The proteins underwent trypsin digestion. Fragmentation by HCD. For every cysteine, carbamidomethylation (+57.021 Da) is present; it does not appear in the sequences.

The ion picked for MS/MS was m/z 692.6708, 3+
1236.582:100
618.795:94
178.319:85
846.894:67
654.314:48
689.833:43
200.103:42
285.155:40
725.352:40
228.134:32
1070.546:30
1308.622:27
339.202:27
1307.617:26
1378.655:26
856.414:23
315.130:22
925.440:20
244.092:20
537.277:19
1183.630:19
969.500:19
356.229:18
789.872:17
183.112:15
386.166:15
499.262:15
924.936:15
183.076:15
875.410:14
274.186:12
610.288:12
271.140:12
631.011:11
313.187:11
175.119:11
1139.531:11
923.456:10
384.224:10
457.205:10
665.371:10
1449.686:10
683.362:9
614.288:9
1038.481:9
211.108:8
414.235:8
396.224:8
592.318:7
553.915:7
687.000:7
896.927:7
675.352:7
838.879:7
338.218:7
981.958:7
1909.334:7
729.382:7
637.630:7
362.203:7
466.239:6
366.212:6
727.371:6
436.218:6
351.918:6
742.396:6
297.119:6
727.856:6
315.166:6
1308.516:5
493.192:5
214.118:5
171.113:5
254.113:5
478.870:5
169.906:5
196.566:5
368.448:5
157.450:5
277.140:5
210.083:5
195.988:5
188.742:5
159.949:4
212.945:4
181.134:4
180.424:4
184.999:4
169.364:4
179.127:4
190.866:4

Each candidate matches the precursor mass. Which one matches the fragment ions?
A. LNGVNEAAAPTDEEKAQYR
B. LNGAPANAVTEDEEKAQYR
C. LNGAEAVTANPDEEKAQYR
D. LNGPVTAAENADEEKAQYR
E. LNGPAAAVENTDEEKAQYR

Candidate A, LNGVNEAAAPTDEEKAQYR. Count of matched b and y ions: 22 for A, 10 for B, 10 for C, 10 for D and 11 for E.

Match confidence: very strong, 99%
What each peak is: 175.12: y1, 466.24: y3, 537.28: y4, 665.37: y5, 923.46: y7, 1038.48: y8, 1139.53: y9, 1236.58: y10, 618.80: y10^2+, 1307.62: y11, 654.31: y11^2+, 1378.66: y12, 689.83: y12^2+, 1449.69: y13, 725.35: y13^2+, 789.87: y14^2+, 846.89: y15^2+, 924.94: y17^2+, 981.96: y18^2+, 228.13: b2, 285.16: b3, 384.22: b4, 211.11: b2-NH3, 366.21: b4-H2O, 356.23: a4, 687.00: prec-NH3^3+, 200.10: int(AQ), 214.12: int(VN), 244.09: int(NE), 271.14: int(NGV), 297.12: int(NEA-H2O), 315.13: int(NEA), 386.17: int(NEAA), 925.44: y17^2+ M+1, 1308.62: y11 M+1